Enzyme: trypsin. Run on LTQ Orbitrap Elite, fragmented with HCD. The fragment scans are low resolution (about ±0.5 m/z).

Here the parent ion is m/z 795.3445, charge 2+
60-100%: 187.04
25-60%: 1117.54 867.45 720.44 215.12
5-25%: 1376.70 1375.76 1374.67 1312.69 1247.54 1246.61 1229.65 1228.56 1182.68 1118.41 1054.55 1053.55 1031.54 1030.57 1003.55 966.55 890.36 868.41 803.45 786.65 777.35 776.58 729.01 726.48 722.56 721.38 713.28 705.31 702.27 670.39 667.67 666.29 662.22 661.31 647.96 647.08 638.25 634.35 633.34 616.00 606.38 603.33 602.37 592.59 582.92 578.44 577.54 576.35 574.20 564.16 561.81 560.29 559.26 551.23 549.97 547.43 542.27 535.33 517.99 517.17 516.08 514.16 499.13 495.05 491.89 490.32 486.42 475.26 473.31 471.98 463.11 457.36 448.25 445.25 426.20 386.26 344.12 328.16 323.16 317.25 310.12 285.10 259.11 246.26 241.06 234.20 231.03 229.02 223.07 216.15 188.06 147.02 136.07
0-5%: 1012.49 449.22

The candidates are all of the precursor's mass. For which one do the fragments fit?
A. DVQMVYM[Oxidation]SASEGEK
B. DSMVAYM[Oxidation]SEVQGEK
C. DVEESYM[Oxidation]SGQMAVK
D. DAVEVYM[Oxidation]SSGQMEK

Option C.

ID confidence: 0.99
Peak assignments: 187.04 = a2 | 215.12 = b2 | 1117.54 = y10 | 720.44 = y7 | 867.45 = y8 | 147.02 = y1 | 344.12 = b3 | 633.34 = y6 | 1030.57 = y9 | 473.31 = b4 | 1375.76 = y12 | 448.25 = y4 | 1118.41 = y10 isotope | 317.25 = y3 | 729.01 = y13-H2O^2 | 1246.61 = y11 | 246.26 = y2 | 1247.54 = y11 isotope | 721.38 = y7 isotope | 559.26 = y10^2 or y5-NH3 | 705.31 = b6-H2O | 1031.54 = y9 isotope | 1376.70 = y12 isotope | 634.35 = y6 isotope | 136.07 = immonium Y | 576.35 = y5 | 542.27 = b5-H2O | 868.41 = y8 isotope | 445.25 = a4 | 1228.56 = y11-H2O | 560.29 = b5 | 1012.49 = y9-H2O | 449.22 = y4 isotope